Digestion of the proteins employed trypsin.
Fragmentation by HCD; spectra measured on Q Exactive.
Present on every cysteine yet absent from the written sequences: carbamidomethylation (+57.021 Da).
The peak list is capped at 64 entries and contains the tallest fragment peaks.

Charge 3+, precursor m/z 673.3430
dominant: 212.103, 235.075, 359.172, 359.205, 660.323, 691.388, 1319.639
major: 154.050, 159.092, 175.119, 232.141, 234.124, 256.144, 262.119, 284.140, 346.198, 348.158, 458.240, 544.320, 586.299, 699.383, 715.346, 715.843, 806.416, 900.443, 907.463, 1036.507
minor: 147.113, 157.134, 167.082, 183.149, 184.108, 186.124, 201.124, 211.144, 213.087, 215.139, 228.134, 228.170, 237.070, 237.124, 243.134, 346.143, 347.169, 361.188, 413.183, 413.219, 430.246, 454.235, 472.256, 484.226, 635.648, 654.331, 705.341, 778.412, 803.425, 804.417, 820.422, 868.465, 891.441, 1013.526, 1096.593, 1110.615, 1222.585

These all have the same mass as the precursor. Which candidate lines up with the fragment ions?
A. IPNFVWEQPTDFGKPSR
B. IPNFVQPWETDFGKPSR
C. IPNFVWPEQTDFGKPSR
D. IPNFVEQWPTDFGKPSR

The peptide is IPNFVQPWETDFGKPSR (B). A count of matched b and y ions gives 10 for A, 15 for B, 10 for C and 10 for D.

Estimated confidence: 99%
Fragment matches: 159.092 [W immonium] | 175.119 [y1] | 183.149 [a2] | 184.108 [int. PN-CO] | 186.124 [int. GK] | 211.144 [b2] | 212.103 [int. PN] | 228.134 [int. VQ] | 234.124 [int. NF-CO] | 256.144 [int. PW-CO] | 262.119 [int. NF] | 284.140 [int. PW] | 346.198 [y6(2+)] | 359.172 [int. PNF] | 359.205 [y3] | 361.188 [int. NFV] | 413.183 [int. PWE] | 430.246 [int. FGKP] | 454.235 [y8(2+)] | 458.240 [int. PNFV] | 472.256 [b4] | 544.320 [y5] | 586.299 [int. PNFVQ] | 635.648 [y16(3+)] | 660.323 [y11(2+)] | 691.388 [y6] | 699.383 [b6] | 715.346 [y12-H2O(2+)] | 715.843 [y12-NH3(2+)] | 806.416 [y7] | 907.463 [y8] | 1036.507 [y9] | 1222.585 [y10] | 1319.639 [y11]